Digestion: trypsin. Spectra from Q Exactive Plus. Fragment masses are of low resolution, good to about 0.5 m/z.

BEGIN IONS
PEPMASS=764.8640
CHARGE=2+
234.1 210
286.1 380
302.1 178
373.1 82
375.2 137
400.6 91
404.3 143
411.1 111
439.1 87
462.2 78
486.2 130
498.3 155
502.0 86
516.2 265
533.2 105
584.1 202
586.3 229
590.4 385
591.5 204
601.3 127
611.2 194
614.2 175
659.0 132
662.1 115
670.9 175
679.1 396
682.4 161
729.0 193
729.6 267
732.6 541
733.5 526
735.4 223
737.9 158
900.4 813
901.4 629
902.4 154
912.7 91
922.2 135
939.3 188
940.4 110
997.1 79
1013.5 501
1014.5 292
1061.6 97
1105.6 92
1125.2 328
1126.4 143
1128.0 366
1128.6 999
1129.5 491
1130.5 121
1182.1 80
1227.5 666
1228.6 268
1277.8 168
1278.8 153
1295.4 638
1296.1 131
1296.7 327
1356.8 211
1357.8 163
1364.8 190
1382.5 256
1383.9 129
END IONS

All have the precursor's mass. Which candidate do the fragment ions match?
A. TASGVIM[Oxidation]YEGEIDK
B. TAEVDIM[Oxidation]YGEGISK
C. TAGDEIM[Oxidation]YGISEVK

Select B (TAEVDIM[Oxidation]YGEGISK). Count the b and y ions that match: 4 for A, 18 for B and 5 for C.

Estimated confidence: 99%
Fragment annotation:
m/z 234.1: y2
m/z 404.3: y4
m/z 533.2: y5
m/z 590.4: y6
m/z 900.4: y8
m/z 1013.5: y9
m/z 1128.6: y10
m/z 1227.5: y11
m/z 614.2: y11^2
m/z 1356.8: y12
m/z 679.1: y12^2
m/z 302.1: b3
m/z 516.2: b5
m/z 939.3: b8
m/z 1295.4: b12
m/z 1382.5: b13
m/z 735.4: y7-H2O
m/z 611.2: b6-H2O
m/z 373.1: a4
m/z 601.3: a6
m/z 498.3: b5-H2O or y9-H2O^2
m/z 940.4: b8 iso1
m/z 1014.5: y9 iso1
m/z 1129.5: y10 iso1
m/z 1228.6: y11 iso1
m/z 1357.8: y12 iso1